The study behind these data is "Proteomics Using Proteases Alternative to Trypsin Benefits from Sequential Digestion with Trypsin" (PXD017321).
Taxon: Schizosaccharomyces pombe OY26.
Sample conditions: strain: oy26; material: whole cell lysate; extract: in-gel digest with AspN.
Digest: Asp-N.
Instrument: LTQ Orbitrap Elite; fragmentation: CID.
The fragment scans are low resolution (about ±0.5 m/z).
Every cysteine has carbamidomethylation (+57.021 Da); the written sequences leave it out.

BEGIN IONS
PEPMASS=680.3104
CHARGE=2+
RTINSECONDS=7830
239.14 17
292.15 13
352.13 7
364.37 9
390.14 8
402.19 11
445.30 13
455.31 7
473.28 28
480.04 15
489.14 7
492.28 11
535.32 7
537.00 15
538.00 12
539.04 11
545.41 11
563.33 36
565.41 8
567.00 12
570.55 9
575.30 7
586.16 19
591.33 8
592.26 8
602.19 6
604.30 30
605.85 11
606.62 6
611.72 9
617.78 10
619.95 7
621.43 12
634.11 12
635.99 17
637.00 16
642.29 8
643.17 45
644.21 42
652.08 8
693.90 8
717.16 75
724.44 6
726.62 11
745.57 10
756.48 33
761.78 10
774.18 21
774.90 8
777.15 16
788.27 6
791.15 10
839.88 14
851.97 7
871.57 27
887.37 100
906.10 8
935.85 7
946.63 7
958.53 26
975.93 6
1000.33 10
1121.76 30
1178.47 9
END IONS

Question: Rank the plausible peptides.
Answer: DIMEDLGIAYGY [99%]

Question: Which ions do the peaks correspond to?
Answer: b8 (887.37), b6 (717.16), y6 (643.17), y7 (756.48), b10 (1121.76), b5 (604.30), y4 (473.28), y8 (871.57), b9 (958.53), y5 or b5-H2O (586.16), y2 (239.14), y3 (402.19), y9 (1000.33), b11 (1178.47), y4-H2O (455.31), b4 (489.14)

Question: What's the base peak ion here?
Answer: m/z 887.37 = b8; the first 8 residues (DIMEDLGI), charge 1+.

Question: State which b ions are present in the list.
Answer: b4, b5, b6, b8, b9, b10 and b11.

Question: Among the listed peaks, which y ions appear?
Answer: y2, y3, y4, y6, y7, y8 and y9.

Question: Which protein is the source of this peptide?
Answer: Phenylalanine--tRNA ligase beta subunit (frs1, O42849), residues 352 to 363.